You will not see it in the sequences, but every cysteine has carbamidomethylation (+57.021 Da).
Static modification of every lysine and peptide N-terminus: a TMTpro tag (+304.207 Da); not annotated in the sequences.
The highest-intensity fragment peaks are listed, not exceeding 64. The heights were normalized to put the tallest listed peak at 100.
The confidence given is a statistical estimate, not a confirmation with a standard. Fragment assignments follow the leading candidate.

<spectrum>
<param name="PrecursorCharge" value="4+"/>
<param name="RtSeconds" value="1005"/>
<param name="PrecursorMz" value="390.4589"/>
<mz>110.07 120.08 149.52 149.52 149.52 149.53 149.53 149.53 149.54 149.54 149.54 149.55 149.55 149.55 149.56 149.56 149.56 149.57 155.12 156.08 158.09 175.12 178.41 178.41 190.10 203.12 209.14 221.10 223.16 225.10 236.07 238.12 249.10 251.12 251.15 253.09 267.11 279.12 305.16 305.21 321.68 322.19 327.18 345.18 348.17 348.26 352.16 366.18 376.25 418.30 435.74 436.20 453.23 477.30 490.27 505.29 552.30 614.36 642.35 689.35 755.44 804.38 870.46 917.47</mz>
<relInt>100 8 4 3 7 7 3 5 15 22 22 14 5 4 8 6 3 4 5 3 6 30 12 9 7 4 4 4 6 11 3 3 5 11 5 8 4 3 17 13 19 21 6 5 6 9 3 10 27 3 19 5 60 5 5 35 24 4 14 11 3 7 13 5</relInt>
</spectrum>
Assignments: 110.07: imm. H, 120.08: imm. F, 158.09: y1-NH3, 175.12: y1, 223.16: internal HL-CO, 225.10: internal DH-CO, 249.10: internal EH-H2O, 251.12: internal MF-CO, 251.15: internal HL, 253.09: internal DH, 267.11: internal EH, 279.12: internal MF, 305.16: y2-NH3, 305.21: whole tag, 321.68: b3++, 322.19: y2, 345.18: y5++, 348.26: a1, 352.16: internal DHV, 366.18: internal HLD, 376.25: b1, 435.74: b5++, 436.20: y3-NH3, 453.23: y3, 477.30: a2, 505.29: b2, 552.30: y4, 614.36: a3, 642.35: b3, 689.35: y5, 755.44: b4, 804.38: y6, 870.46: b5, 917.47: y7
Peptide candidates:
  AEHLDHVMFR	confident, 99%
Formula: C63[13C]7H108N18[15N]2O18S | Precursor error: +1.2 ppm | Cleavages seen: 9 of 9 | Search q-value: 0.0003 | Source protein: Phosphoacetylglucosamine mutase (PGM3, O95394) | Organism: Homo sapiens | Neutral mass: 1557.806 Da | Stretches of unproven order: none

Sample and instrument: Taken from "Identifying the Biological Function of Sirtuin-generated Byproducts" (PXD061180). Source species: Homo sapiens. Recorded for this sample: strain: HCT116; material: cell lysate; extract: soluble fraction after 48-58 °C heat gradient; multiplexed treatments: water control, O-acetyl-ADP-ribose, ADP-ribose, nicotinamide, NAD, AMP (1 mM each). Enzyme: trypsin. Setup: Orbitrap Fusion Lumos, HCD.